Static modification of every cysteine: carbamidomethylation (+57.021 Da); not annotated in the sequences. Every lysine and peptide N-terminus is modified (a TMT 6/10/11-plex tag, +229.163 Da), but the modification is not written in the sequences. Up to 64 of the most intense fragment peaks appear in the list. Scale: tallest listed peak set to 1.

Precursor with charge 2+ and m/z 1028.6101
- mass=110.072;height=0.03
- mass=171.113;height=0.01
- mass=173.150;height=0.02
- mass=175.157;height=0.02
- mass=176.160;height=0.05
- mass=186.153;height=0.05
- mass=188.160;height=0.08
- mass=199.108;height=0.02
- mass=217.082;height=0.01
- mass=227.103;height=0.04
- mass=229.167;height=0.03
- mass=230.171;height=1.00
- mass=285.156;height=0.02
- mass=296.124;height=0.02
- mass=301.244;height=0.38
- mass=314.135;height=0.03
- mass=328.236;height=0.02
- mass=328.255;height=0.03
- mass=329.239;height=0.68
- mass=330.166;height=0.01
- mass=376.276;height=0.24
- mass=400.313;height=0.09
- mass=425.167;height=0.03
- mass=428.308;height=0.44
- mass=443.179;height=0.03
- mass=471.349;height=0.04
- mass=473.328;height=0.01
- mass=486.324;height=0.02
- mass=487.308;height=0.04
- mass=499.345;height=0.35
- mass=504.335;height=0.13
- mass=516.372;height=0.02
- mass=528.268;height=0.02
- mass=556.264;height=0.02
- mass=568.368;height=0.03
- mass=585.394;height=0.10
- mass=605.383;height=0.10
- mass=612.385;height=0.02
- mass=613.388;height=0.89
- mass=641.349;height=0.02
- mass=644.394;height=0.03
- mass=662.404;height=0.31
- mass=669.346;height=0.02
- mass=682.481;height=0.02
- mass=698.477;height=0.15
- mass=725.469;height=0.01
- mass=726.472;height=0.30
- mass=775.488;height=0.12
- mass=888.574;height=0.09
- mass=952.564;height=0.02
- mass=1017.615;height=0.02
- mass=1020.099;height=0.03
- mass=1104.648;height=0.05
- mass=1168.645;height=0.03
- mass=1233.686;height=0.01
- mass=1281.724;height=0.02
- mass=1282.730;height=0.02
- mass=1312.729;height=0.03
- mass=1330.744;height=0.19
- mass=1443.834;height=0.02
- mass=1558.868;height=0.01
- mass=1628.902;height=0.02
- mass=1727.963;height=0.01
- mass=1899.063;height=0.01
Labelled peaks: 171.113 -> int(VA), 199.108 -> int(PE-CO), 217.082 -> int(ES), 227.103 -> int(PE), 230.171 -> cleaved tag, 285.156 -> int(VAN), 296.124 -> int(PES-H2O), 301.244 -> a_1, 314.135 -> int(PES), 329.239 -> b_1, 330.166 -> int(SEL), 376.276 -> y_1, 400.313 -> a_2, 428.308 -> b_2, 443.179 -> int(PESE), 471.349 -> a_3, 486.324 -> y_2-H2O, 487.308 -> y_2-NH3, 499.345 -> b_3, 504.335 -> y_2, 556.264 -> int(PESEL), 585.394 -> a_4, 605.383 -> y_3, 613.388 -> b_4, 644.394 -> y_4-H2O, 662.404 -> y_4, 669.346 -> int(PESELL), 698.477 -> a_5, 726.472 -> b_5, 775.488 -> y_5, 888.574 -> y_6, 952.564 -> b_7, 1017.615 -> y_7, 1020.099 -> parent-NH3++, 1104.648 -> y_8, 1168.645 -> b_9, 1233.686 -> y_9, 1281.724 -> b_10, 1282.730 -> b_10 iso1, 1312.729 -> y_10-H2O, 1330.744 -> y_10, 1443.834 -> y_11, 1628.902 -> y_13, 1727.963 -> y_14
ID: VVANLPESELLGTQK (very strong, 99%)
Chemical formula: C86[13C]8H160N20[15N]2O28 | Calculated monoisotopic mass: 2055.1982 Da | Precursor error: +3.6 ppm | Matched intensity: 92% | Bond coverage: 14 of 14 | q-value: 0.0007 | Species: Mus musculus

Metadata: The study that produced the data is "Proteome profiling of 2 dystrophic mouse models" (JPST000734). Sample origin: Mus musculus. Recorded for this sample: strain: C57BL/6 background; material: tibialis anterior muscle; health: mixed: healthy and Duchenne muscular dystrophy models; time: 16 weeks of age; multiplexed genotypes: wild type, mdx, mdx52 (3 mice each); fraction: IEF fraction 57. Protein cleavage by trypsin. Instrument: Q Exactive, HCD.